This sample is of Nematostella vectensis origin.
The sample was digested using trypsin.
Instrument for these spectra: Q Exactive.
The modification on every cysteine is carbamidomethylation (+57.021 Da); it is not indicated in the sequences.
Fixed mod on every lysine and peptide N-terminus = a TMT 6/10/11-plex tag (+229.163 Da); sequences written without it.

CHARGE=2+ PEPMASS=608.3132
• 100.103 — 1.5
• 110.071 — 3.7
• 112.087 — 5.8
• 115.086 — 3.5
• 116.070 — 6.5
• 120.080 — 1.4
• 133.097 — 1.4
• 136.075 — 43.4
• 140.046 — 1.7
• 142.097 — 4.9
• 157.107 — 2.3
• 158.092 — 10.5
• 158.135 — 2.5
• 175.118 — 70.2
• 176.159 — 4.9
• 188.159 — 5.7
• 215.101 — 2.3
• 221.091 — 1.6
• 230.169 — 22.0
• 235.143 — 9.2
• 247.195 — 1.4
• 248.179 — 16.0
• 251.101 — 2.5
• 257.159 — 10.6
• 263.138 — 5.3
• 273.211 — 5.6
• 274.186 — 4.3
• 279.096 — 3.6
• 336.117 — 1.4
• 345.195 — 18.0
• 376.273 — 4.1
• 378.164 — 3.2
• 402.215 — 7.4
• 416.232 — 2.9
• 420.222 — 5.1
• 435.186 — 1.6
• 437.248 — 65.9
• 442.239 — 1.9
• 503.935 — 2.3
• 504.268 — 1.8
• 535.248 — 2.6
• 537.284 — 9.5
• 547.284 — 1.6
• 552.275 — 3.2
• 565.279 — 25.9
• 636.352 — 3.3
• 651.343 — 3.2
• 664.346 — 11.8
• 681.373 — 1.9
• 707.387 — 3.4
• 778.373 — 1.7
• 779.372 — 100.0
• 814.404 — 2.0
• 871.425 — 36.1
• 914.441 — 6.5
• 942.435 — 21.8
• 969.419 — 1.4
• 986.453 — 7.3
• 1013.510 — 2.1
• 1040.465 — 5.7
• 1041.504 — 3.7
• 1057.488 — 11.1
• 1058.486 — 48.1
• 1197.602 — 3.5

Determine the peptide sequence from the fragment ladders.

The precursor's neutral mass is 1214.612 Da, given m/z 608.3132 and charge 2+.

y-ion ladder, read starting at the C-terminus, from H2O plus a proton (19.018):
y1 175.118: +156.100 = R
y2 274.186: +99.068 = V
y3 437.248: +163.062 = Y
y4 552.275: +115.027 = D
y5 651.343: +99.068 = V
y6 814.404: +163.061 = Y
y7 871.425: +57.021 = G
Gap between the last y ion and the whole peptide (MH+): 344.19 = D with the terminal +229.16

b series read N-terminus first; origin at a proton (1.007):
b1 345.195: +344.188 = D with the terminal +229.16
b2 402.215: +57.020 = G
b3 565.279: +163.064 = Y
b4 664.346: +99.067 = V
b5 779.372: +115.026 = D
b6 942.435: +163.063 = Y
b7 1041.504: +99.069 = V
The whole peptide (MH+ - H2O) lies 156.10 above the last b ion, matching R

This spectrum was matched to DGYVDYVR, which has a computed mass of 1214.613 Da.

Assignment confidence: 99%
Peak annotations: {"b5": 779.372, "y1": 175.118, "y3": 437.248, "imm. Y": 136.075, "y7": 871.425, "b3": 565.279, "intact tag": 230.169, "b6": 942.435, "b1": 345.195, "b4": 664.346, "y2-NH3": 257.159, "y1-NH3": 158.092, "a3": 537.284, "internal YV-CO": 235.143, "b2": 402.215, "a6": 914.441, "imm. R-NH3": 112.087, "internal YV": 263.138, "y3-NH3": 420.222, "y2": 274.186, "b7": 1041.504, "internal DY": 279.096, "a4": 636.352, "y4": 552.275, "internal YVD": 378.164, "y5": 651.343, "y4-NH3": 535.248, "internal DY-CO": 251.101, "y1-H2O": 157.107, "internal VD": 215.101, "a7": 1013.510, "y6": 814.404, "internal GY": 221.091, "internal GYVD": 435.186}